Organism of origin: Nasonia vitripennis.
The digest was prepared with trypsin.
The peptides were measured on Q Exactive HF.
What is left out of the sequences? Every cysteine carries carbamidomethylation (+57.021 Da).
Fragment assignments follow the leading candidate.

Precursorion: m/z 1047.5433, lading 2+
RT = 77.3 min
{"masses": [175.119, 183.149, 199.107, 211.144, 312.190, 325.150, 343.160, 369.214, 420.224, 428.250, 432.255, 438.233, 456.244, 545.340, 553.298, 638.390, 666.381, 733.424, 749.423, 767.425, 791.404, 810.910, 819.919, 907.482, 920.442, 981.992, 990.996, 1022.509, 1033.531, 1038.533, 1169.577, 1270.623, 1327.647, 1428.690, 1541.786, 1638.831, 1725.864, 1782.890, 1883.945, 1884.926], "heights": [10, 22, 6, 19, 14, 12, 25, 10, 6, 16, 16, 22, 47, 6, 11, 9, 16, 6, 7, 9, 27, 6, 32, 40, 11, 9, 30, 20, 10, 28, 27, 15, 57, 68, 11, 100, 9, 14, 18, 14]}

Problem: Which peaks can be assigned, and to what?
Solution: 175.12 is y1 +R; 432.26 is y4 +GSL; 545.34 is y5 +L; 733.42 is y7 +ST; 907.48 is y9 +SS; 1022.51 is y10 +D; 1169.58 is y11 +F; 1270.62 is y12 +T; 1327.65 is y13 +G; 1428.69 is y14 +T; 1541.79 is y15 +I; 1638.83 is y16 +P; 819.92 is y16(2+); 1725.86 is y17 +S; 1782.89 is y18 +G; 1883.95 is y19 +T; 991.00 is y20(2+) +P; 211.14 is b2 +LP; 312.19 is b3 +T; 369.21 is b4 +G; 456.24 is b5 +S; 553.30 is b6 +P; 666.38 is b7 +I; 767.43 is b8 +T; 810.91 is y16-H2O(2+); 981.99 is y20-H2O(2+); 438.23 is b5-H2O; 749.42 is b8-H2O; 183.15 is a2; 428.25 is a5; 638.39 is a7; 1038.53 is prec-H2O(2+); 199.11 is internal PT; 343.16 is internal PTGS

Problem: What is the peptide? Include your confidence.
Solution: LPTGSPITGTFDSSSTLGSLR
Probability correct: 0.99

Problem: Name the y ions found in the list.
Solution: y1, y4, y5, y7, y9, y10, y11, y12, y13, y14, y15, y16, y17, y18, y19 and y20.